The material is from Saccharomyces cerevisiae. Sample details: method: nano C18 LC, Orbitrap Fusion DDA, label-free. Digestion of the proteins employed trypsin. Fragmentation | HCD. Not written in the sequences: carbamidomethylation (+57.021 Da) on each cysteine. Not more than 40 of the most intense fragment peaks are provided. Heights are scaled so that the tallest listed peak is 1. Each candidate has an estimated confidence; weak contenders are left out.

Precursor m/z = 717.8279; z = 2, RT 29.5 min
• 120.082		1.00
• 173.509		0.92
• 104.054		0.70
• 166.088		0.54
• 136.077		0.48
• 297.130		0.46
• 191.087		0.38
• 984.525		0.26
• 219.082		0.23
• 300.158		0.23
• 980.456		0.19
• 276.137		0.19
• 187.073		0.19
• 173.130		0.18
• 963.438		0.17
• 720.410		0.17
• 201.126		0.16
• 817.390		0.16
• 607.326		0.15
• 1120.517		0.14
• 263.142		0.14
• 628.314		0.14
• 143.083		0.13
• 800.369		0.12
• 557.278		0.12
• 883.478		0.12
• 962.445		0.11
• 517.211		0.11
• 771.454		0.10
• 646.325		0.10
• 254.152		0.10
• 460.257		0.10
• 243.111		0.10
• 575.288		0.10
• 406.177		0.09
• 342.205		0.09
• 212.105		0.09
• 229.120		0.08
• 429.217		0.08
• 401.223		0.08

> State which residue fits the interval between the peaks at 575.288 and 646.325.
Taking the difference yields 71.037, in agreement with alanine (A), residue mass 71.037.

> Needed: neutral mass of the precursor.
1433.641 Da, from (m/z − 1.00728) × 2.

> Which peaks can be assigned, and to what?
166.088 y1 +F | 297.130 y2 +M | 187.073 b2 +EG | 300.158 b3 +I | 575.288 b5 +FQ | 646.325 b6 +A | 817.390 b8 +GN | 980.456 b9 +Y | 429.217 b4-H2O | 557.278 b5-H2O | 628.314 b6-H2O | 800.369 b8-NH3 | 962.445 b9-H2O | 963.438 b9-NH3 | 1120.517 b11-H2O | 191.087 int. SM-CO | 219.082 int. SM | 243.111 int. AGN | 276.137 int. FQ | 406.177 int. AGNY | 460.257 int. IFQA | 104.054 immonium M | 120.082 immonium F | 136.077 immonium Y

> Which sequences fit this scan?
EGIFQAGNYASMF (prob. 99%)